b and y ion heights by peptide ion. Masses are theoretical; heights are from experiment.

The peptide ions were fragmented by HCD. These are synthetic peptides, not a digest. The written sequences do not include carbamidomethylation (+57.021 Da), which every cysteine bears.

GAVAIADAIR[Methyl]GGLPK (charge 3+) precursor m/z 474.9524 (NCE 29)
129.066	7 [b2]
147.113	4 [y1]
228.134	29 [b3]
244.166	40 [y2]
299.171	11 [b4]
412.255	2 [b5]
413.269	11 [y8(2+)]
414.271	1 [y4]
470.782	10 [y9(2+)]
471.293	6 [y5]
506.301	54 [y10(2+)]
562.843	69 [y11(2+)]
598.362	100 [y12(2+)]
641.409	2 [y6]
647.896	16 [y13(2+)]
754.493	2 [y7]
825.531	3 [y8]
940.557	6 [y9]
952.557	20 [b10]
1011.595	13 [y10]

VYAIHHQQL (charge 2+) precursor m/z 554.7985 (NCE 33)
132.102	4 [y1]
260.160	6 [y2]
263.139	81 [b2]
331.672	3 [y5(2+)]
334.176	47 [b3]
388.219	19 [y3]
423.733	14 [y7(2+)]
425.222	10 [b7(2+)]
447.260	3 [b4]
489.251	16 [b8(2+)]
505.264	34 [y8(2+)]
525.278	61 [y4]
584.319	12 [b5]
662.337	59 [y5]
721.378	17 [b6]
775.421	29 [y6]
846.458	100 [y7]
849.437	18 [b7]
977.495	3 [b8]
1009.521	31 [y8]

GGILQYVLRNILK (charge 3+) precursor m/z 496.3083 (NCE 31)
115.050	6 [b2]
147.113	33 [y1]
228.134	39 [b3]
260.197	17 [y2]
322.216	1 [y5(2+)]
341.218	5 [b4]
378.758	3 [y6(2+)]
428.292	5 [y7(2+)]
500.801	6 [b9(2+)]
509.824	28 [y8(2+)]
573.853	56 [y9(2+)]
630.395	100 [y10(2+)]
643.425	2 [y5]
686.937	7 [y11(2+)]
756.509	4 [y6]
855.577	6 [y7]
1000.594	10 [b9]
1018.641	12 [y8]

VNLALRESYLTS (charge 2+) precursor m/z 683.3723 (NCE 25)
106.050	4 [y1]
207.098	100 [y2]
214.119	45 [b2]
320.182	10 [y3]
327.203	21 [b3]
398.240	8 [b4]
442.253	4 [b8(2+)]
483.245	3 [y4]
511.324	2 [b5]
523.785	20 [b9(2+)]
580.327	15 [b10(2+)]
630.851	44 [b11(2+)]
667.425	7 [b6]
796.468	5 [b7]
855.421	8 [y7]
883.500	16 [b8]
968.505	14 [y8]
1039.542	20 [y9]
1046.563	61 [b9]
1152.626	14 [y10]
1159.647	83 [b10]
1260.695	2 [b11]
1266.669	2 [y11]

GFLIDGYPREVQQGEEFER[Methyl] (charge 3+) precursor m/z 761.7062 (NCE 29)
189.135	3 [y1]
205.097	18 [b2]
318.181	30 [b3]
431.265	2 [b4]
465.246	2 [y3]
594.288	2 [y4]
759.371	21 [y12(2+)]
780.352	4 [y6]
840.902	6 [y13(2+)]
869.413	46 [y14(2+)]
908.411	2 [y7]
926.927	100 [y15(2+)]
983.471	50 [y16(2+)]
1036.469	1 [y8]
1040.011	10 [y17(2+)]

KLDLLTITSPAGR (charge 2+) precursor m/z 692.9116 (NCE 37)
175.119	13 [y1]
232.140	3 [y2]
242.186	8 [b2]
303.178	1 [y3]
357.213	17 [b3]
400.230	15 [y4]
458.267	1 [y9(2+)]
470.297	13 [b4]
487.262	17 [y5]
583.381	7 [b5]
588.310	42 [y6]
684.429	4 [b6]
701.394	38 [y7]
797.513	1 [b7]
802.442	100 [y8]
915.526	57 [y9]
1028.610	31 [y10]
1143.637	54 [y11]
1256.721	20 [y12]

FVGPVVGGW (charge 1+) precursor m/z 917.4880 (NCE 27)
205.097	4 [y1]
247.144	7 [b2]
262.119	10 [y2]
304.166	9 [b3]
319.140	6 [y3]
401.218	12 [b4]
418.208	38 [y4]
500.287	73 [b5]
517.277	3 [y5]
599.355	72 [b6]
614.330	64 [y6]
656.377	18 [b7]
671.351	100 [y7]
713.398	20 [b8]
770.420	5 [y8]

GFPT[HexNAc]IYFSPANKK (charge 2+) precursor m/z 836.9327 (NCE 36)
147.113	6 [y1]
205.097	5 [b2]
275.208	7 [y2]
302.150	5 [b3]
389.251	13 [y3]
460.288	2 [y4]
477.756	4 [y8(2+)]
534.298	5 [y9(2+)]
557.341	100 [y5]
644.373	64 [y6]
791.441	54 [y7]
954.504	87 [y8]
1067.588	32 [y9]

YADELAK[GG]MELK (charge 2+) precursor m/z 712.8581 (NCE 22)
147.113	25 [y1]
235.108	31 [b2]
260.197	22 [y2]
350.135	29 [b3]
389.239	11 [y3]
479.177	28 [b4]
520.280	34 [y4]
592.261	29 [b5]
595.808	59 [y9(2+)]
631.326	17 [y10(2+)]
663.298	20 [b6]
762.418	50 [y5]
833.455	100 [y6]
905.436	22 [b7]
946.539	44 [y7]
1036.477	14 [b8]
1075.582	22 [y8]
1165.519	20 [b9]
1190.609	41 [y9]
1261.646	6 [y10]
1278.604	25 [b10]